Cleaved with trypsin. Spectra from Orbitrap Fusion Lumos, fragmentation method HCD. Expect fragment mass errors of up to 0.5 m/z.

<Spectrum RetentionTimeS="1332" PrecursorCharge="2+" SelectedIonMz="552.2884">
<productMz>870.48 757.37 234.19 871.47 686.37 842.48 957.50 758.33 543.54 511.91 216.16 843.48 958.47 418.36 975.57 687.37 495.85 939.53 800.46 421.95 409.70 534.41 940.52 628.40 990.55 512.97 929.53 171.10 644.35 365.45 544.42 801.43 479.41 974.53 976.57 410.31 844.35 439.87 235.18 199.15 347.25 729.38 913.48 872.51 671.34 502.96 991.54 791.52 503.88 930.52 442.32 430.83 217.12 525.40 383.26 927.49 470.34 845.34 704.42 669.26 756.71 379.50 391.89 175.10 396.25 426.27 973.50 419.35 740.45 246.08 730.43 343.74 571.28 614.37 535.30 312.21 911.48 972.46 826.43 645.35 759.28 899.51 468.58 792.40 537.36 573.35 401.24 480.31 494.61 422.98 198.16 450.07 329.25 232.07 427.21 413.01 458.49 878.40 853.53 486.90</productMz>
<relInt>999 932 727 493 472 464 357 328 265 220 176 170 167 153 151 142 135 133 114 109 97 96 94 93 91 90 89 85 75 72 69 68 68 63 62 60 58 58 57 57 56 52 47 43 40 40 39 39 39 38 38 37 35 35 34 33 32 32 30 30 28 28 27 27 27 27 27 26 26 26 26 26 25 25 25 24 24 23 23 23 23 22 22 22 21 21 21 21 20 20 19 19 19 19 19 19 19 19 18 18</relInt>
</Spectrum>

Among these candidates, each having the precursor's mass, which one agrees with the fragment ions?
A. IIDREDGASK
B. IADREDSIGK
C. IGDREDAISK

Final answer: C, IGDREDAISK. Matched b and y ions by option: 6 for A, 4 for B and 16 for C.

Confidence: 99%
Peaks accounted for: 171.10: b2, 216.16: y2-H2O, 234.19: y2, 347.25: y3, 409.70: y7^2, 418.36: y4, 419.35: y4 isotope, 442.32: b4, 495.85: y9^2, 543.54: p-H2O^2, 571.28: b5, 644.35: y6-H2O, 669.26: b6-NH3, 686.37: b6, 687.37: b6 isotope, 729.38: a7, 740.45: b7-NH3, 757.37: b7, 758.33: b7 isotope, 800.46: y7-H2O, 870.48: b8, 871.47: b8 isotope, 929.53: a9, 939.53: b9-H2O, 957.50: b9, 958.47: b9 isotope, 973.50: y9-NH3, 990.55: y9, 991.54: y9 isotope